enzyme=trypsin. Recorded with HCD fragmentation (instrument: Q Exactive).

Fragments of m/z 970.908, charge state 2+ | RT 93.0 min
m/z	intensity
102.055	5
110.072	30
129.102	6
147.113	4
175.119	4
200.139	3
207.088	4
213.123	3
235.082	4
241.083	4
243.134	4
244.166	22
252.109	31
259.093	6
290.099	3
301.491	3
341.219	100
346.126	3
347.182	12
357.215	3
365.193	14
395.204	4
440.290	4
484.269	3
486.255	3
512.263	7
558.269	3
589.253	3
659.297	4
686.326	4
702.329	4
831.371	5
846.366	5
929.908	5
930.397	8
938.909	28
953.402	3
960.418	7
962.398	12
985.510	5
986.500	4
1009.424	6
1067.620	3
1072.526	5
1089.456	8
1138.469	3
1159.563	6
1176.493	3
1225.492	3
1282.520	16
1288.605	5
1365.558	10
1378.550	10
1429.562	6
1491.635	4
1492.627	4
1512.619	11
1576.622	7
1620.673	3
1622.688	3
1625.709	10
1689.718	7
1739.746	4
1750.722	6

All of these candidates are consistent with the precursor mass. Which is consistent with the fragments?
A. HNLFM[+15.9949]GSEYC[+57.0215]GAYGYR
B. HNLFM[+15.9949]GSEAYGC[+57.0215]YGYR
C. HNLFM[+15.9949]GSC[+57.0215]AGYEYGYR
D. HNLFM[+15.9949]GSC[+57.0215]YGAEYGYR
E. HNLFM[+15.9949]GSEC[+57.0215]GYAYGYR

Answer: A, HNLFM[+15.9949]GSEYC[+57.0215]GAYGYR.

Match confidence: high
Marked peaks: b2 at 252.109, H immonium at 110.072, p-CH4SO^2 at 938.909, y11 at 1282.520, b3 at 365.193, p-NH3^2 at 962.398, b3-H2O at 347.182, y13-CH4SO at 1512.619, y14-CH4SO at 1625.709, y12-CH4SO at 1365.558, y14 at 1689.718, b4 at 512.263, y13 at 1576.622, y12 at 1429.562, y8 at 1009.424, y7 at 846.366, E immonium at 102.055, b2-NH3 at 235.082, y3 at 395.204, y1 at 175.119, y6 at 686.326, y15-CH4SO at 1739.746, b5 at 659.297, y10 at 1225.492, y9 at 1138.469, y4 at 558.269, a4 at 484.269
Likely co-fragmented peptide: KVEESEEEESSDLEESSGEEVMVPPK, charge 3, m/z 970.10; its peaks: y1 at 147.113, y2 at 244.166, y3 at 341.219, b3 at 357.215, y4 at 440.290, b4 at 486.255, b6 at 702.329, b7 at 831.371, b8 at 960.418, y9 at 985.510, b9 at 1089.456, y11 at 1159.563, b10 at 1176.493, y12 at 1288.605, b12 at 1378.550, b13 at 1491.635, b14 at 1620.673